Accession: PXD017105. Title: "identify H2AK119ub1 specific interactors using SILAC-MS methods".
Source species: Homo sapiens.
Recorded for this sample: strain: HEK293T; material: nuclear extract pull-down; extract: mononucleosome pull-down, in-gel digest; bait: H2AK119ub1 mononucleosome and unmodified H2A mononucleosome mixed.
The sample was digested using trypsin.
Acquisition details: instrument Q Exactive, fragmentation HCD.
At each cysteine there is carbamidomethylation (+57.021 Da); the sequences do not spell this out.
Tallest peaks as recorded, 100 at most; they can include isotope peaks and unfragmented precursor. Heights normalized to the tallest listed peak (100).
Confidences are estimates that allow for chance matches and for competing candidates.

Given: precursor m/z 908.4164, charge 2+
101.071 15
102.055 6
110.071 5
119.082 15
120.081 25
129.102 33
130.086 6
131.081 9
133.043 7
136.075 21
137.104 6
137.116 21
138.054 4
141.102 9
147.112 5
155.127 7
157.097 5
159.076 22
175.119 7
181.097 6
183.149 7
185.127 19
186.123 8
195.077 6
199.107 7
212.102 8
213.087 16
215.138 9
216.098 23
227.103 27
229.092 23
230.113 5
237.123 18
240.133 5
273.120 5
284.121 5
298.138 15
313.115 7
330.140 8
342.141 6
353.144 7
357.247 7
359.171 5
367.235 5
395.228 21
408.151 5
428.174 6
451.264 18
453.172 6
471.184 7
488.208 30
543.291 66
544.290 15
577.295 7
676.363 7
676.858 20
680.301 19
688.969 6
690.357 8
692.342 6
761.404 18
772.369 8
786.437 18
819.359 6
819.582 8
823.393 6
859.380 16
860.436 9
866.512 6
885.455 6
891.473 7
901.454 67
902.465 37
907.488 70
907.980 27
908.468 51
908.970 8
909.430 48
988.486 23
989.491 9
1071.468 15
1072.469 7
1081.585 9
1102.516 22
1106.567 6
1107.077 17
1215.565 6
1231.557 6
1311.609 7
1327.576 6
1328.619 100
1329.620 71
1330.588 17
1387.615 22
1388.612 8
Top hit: SANNTPENSPNFPNFR(+10) - 0.99
Mods: a heavy SILAC label on R16; Chemical formula: C71[13C]6H112N20[15N]4O27; Precursor mass error: -1.6 ppm; Share of listed intensity explained: 39%; Backbone bonds with an ion: 10 of 15; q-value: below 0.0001; Protein match: Bromodomain adjacent to zinc finger domain protein 1A (BAZ1A, Q9NRL2); Residues: 1363-1378; Taxon: Homo sapiens; Residues the ladder does not order: S1-A2, N4-T5, P10-N11, P13-F15
Explained peaks: 102.055 [imm. E] | 120.081 [imm. F] | 131.081 [a2] | 159.076 [b2] | 185.127 [y1] | 273.120 [b3] | 330.140 [internal NNT] | 359.171 [internal PNF] | 428.174 [internal PENS] | 471.184 [b5-NH3] | 488.208 [b5] | 543.291 [y4] | 544.290 [y4 13C] | 690.357 [y5] | 772.369 [y13 2+] | 901.454 [y7] | 902.465 [y7 13C] | 988.486 [y8] | 989.491 [y8 13C] | 1102.516 [y9] | 1231.557 [y10] | 1311.609 [y11-NH3] | 1328.619 [y11] | 1329.620 [y11 13C]